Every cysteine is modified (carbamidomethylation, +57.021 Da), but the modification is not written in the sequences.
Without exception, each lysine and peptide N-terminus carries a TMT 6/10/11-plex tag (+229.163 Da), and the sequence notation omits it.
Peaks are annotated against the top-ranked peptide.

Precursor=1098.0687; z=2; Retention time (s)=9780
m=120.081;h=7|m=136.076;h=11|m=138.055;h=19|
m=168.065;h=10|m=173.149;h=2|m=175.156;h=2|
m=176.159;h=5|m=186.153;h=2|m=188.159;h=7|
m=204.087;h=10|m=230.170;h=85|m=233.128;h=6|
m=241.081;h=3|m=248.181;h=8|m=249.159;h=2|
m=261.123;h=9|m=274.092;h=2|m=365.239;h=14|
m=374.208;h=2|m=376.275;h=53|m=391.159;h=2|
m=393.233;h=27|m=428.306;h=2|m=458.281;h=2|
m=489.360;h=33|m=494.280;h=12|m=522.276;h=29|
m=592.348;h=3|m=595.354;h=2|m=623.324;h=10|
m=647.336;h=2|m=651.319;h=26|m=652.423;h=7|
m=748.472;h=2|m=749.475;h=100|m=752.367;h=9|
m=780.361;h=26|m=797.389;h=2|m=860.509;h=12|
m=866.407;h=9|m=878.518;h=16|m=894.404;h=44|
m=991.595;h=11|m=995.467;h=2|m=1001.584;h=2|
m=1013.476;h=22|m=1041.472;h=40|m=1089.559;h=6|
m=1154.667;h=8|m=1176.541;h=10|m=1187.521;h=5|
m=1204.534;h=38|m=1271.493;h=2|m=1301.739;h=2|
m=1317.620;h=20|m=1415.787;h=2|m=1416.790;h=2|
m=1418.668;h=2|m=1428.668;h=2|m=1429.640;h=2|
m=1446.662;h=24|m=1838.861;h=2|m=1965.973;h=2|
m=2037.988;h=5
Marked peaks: 376.28 is y1 +K, 489.36 is y2 +L, 652.42 is y3 +Y, 749.48 is y4 +P, 878.52 is y5 +E, 991.60 is y6 +L, 1154.67 is y7 +Y, 1301.74 is y8 +F, 1415.79 is y9 +N, 393.23 is b1 +Y, 522.28 is b2 +E, 651.32 is b3 +E, 780.36 is b4 +E, 894.40 is b5 +N, 1041.47 is b6 +F, 1204.53 is b7 +Y, 1317.62 is b8 +L, 1446.66 is b9 +E, 860.51 is y5-H2O, 1429.64 is b9-NH3, 365.24 is a1, 494.28 is a2, 623.32 is a3, 752.37 is a4, 866.41 is a5, 1013.48 is a6, 1176.54 is a7, 1418.67 is a9, 1089.56 is p-NH3++, 233.13 is internal-PY-CO, 261.12 is internal-PY, 374.21 is internal-PYL, 391.16 is internal-ENF, 120.08 is immonium F, 136.08 is immonium Y, 230.17 is intact tag, 1416.79 is y9 isotope
ID: YEEENFYLEPYLK (0.99)
Formula: C99[13C]8H153N17[15N]2O30
Monoisotopic mass: 2194.1240 Da
Precursor mass error: -0.5 ppm
Intensity explained: 87%
Backbone bonds with an ion: 12 of 12
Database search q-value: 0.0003
Species: Homo sapiens
Precursor neutral mass: 2194.123 Da

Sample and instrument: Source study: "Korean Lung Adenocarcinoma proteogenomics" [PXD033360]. Species of origin: Homo sapiens. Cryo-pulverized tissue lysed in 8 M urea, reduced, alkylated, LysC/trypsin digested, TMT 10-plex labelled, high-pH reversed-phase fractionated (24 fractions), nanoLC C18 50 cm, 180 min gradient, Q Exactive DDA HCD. Sample conditions: material: lung tissue; clinical group: never-smoker lung adenocarcinoma without EGFR or ALK alteration; extract: tryptic peptides, high-pH reversed-phase fraction, global proteome; fraction: 5. Digest: trypsin. Run on Q Exactive, fragmented with HCD.